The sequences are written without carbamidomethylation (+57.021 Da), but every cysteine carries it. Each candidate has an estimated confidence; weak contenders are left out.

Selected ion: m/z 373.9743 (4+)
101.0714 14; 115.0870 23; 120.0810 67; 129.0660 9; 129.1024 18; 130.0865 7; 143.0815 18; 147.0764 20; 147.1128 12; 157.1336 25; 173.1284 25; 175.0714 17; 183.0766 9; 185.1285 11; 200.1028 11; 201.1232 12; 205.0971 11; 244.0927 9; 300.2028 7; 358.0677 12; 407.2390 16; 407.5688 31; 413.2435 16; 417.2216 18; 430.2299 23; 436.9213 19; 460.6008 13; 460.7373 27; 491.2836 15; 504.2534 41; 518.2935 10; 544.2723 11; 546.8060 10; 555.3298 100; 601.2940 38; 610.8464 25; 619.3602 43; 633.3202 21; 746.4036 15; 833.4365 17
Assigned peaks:
y_1: 147.11
y_5(2+): 300.20
y_10(2+): 555.33
y_11(2+): 619.36
y_12(3+): 436.92
y_13(3+): 460.60
b_2: 185.13
y_1-H2O: 129.10
y_1-NH3: 130.09
y_11-NH3(2+): 610.85
a_2: 157.13
imm(Q): 101.07
Proposed peptides:
#1 LAAQGARPEAPKRK	99%
Modifications: none
Molecular formula: C64H113N23O18
Theoretical neutral mass: 1491.8634 Da
Explained intensity: 35%
Species: Homo sapiens
Neutral mass: 1491.868 Da
Residues the ladder does not order: G5-E9, A10-R13

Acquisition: In terms of species, the sample is from Homo sapiens. Recorded for this sample: strain: HEK293T; medium: DMEM with 10% fetal calf serum and 2 mM glutamine; method: Q Exactive, HCD, label-free. Proteins were proteolysed with trypsin. Ion dissociation was performed by HCD.